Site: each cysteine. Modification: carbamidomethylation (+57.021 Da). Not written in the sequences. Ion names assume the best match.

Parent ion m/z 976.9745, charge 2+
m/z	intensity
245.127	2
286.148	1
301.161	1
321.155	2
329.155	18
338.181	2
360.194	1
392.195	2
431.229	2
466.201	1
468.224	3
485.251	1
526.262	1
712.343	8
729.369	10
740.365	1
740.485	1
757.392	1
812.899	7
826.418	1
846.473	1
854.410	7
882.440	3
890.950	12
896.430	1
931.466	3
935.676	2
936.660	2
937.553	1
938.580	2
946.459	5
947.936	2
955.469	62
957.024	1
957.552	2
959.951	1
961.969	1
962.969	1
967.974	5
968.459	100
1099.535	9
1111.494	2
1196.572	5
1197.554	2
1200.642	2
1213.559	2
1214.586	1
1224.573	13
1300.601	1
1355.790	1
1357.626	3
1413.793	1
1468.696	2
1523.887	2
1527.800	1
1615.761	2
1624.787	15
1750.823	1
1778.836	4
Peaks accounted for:
968.459	parent-NH3 2+
329.155	b(2)
1624.787	y(14)
1224.573	b(11)
890.950	y(15) 2+
729.369	y(5)
1099.535	y(8)
712.343	y(5)-NH3
854.410	b(8)
812.899	y(14) 2+
967.974	parent-H2O 2+
1196.572	a(11)
1778.836	b(15)
882.440	y(15)-NH3 2+
1357.626	y(11)
468.224	y(3)-NH3
392.195	PFF internal
321.155	y(2)-NH3
1111.494	b(10)
338.181	y(2)
245.127	PF internal
1615.761	b(14)
1468.696	b(13)
526.262	PGLGSN internal
1300.601	y(10)
1750.823	a(15)
301.161	a(2)
740.365	b(7)
485.251	y(3)
826.418	a(8)
466.201	b(4)-NH3
Proposed peptide: (+43.01)-ERPGLGSNPCIPFFYR (near certain)
Modifications: carbamylation on the N-terminus
Formula: C88H129N25O24S
Calculated mass: 1951.9363 Da
Intensity explained: 70%
Bonds covered: 11 of 15
From protein: Golgin subfamily A member 2 (GOLGA2, Q08379)
Location: 975-990
Protein's organism: Homo sapiens

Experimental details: The sample was obtained from Homo sapiens. Conditions of this sample: strain: BT-474; material: cultured breast cancer cells; extract: full proteome, hydrophilic strong anion exchange fractionation; fraction: 2. Proteins were proteolysed with trypsin. Peptides were fragmented with HCD.